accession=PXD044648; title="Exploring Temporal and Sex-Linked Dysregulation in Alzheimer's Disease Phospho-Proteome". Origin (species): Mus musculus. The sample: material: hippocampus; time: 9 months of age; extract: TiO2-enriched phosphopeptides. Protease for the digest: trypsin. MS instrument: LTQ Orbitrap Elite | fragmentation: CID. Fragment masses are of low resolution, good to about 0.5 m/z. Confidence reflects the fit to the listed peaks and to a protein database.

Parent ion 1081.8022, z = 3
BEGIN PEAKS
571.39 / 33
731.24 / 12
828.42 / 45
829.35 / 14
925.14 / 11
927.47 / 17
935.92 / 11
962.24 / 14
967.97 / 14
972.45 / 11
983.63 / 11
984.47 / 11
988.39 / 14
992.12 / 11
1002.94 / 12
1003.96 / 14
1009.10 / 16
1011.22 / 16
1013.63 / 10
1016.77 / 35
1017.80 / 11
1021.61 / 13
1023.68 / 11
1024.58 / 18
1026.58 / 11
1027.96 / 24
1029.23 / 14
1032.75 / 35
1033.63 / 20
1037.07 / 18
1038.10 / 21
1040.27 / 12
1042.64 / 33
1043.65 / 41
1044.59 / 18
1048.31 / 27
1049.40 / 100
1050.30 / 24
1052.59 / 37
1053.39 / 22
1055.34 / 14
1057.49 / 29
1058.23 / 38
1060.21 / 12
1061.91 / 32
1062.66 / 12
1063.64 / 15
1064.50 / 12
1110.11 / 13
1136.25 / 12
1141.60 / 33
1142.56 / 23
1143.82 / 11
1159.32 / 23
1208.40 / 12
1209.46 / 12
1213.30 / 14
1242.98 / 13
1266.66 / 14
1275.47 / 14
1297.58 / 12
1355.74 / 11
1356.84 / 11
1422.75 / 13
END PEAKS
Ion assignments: 1049.40 -> parent-98(3+), 828.42 -> y7 or b8, 1141.60 -> y10, 571.39 -> y10(2+), 1142.56 -> y10+i, 927.47 -> b9, 1011.22 -> y17(2+), 1110.11 -> y19-98(2+), 1002.94 -> b18-98(2+), 731.24 -> y6, 1026.58 -> y18-98(2+) or y9-18
Peptide candidates: {"ATTPQLTDVS(ph)EDLDQQS(ph)LPSEPEEALNR": 0.30, "ATT(ph)PQLTDVSEDLDQQS(ph)LPSEPEEALNR": 0.15, "other": 0.55}
Observed mass: 3242.385 Da